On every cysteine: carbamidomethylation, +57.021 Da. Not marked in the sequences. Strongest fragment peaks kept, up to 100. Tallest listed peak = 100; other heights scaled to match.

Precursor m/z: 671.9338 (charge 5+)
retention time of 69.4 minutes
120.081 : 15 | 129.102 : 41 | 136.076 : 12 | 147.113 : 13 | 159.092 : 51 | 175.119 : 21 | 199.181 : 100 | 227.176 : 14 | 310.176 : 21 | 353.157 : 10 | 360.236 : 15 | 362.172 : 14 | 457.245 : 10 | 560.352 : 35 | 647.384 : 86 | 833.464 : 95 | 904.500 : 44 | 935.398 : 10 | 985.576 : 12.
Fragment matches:
ion	m/z
y1 +R	175.119
y3 +GK	360.236
y5 +SL	560.352
y6 +S	647.384
y7 +W	833.464
y8 +A	904.500
b2 +LI	227.176
a2	199.181
internal QSH	353.157
imm. W	159.092
Peptide candidates:
  LIQSHPESAEDLQEKCTELNQAWSSLGKR picked at isotope +1 (0.90)
Modified residues: only the fixed ones | Matched intensity: 76% | Bond coverage: 7 of 28 | Source protein: Spectrin alpha chain, non-erythrocytic 1 (SPTAN1, Q13813) | Position in protein: 1299-1327 | Precursor neutral mass: 3354.633 Da (M+1 peak) | Residues whose order the peaks leave open: Q3-Q21, S25-L26, G27-K28

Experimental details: Source organism: Homo sapiens. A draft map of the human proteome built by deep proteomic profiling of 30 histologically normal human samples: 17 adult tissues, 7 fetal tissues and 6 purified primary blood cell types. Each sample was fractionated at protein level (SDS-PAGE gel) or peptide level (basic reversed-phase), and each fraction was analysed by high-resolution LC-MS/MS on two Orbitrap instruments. Conditions of this sample: clinical group: histologically normal; time: fetal; material: liver; extract: basic reversed-phase peptide fractionation; method: basic reversed-phase fractionation, LTQ Orbitrap Elite; fraction: 21. Proteins were digested with trypsin. Peptides were fragmented with HCD.